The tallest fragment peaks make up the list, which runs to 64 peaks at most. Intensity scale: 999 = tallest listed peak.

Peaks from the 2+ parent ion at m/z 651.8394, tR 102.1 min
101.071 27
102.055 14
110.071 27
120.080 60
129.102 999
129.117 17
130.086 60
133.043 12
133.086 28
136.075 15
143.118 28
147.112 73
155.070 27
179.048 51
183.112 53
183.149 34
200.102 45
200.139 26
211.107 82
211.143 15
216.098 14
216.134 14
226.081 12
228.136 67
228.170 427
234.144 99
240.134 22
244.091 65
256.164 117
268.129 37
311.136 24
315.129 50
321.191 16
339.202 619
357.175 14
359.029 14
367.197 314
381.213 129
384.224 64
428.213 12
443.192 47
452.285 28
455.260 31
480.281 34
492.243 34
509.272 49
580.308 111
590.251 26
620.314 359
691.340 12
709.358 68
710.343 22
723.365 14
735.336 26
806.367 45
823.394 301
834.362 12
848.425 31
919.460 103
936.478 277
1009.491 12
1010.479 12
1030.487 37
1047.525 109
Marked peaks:
ion	m/z
Q immonium	101.071
F immonium	120.080
a1	129.102
QA internal	200.102
VQ-CO internal	200.139
VQ internal	228.136
a2	228.170
b2	256.164
b3-NH3	367.197
b3	384.224
QALD internal	428.213
b4	455.260
y5	620.314
y6	735.336
y7	848.425
y8	919.460
y9-NH3	1030.487
y9	1047.525
ID: [Carbamidomethyl]-VVQALDPFNSR
Probability correct: 45%
Runners-up: other (confidence 55%)
Measured neutral mass: 1301.664 Da

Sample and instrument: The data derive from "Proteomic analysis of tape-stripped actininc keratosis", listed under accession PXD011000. The sample is from Homo sapiens. Sample details: material: tape-stripped skin stratum corneum; clinical group: actinic keratosis. Protease for the digest: trypsin. MS2 spectra: HCD, acquired on Q Exactive.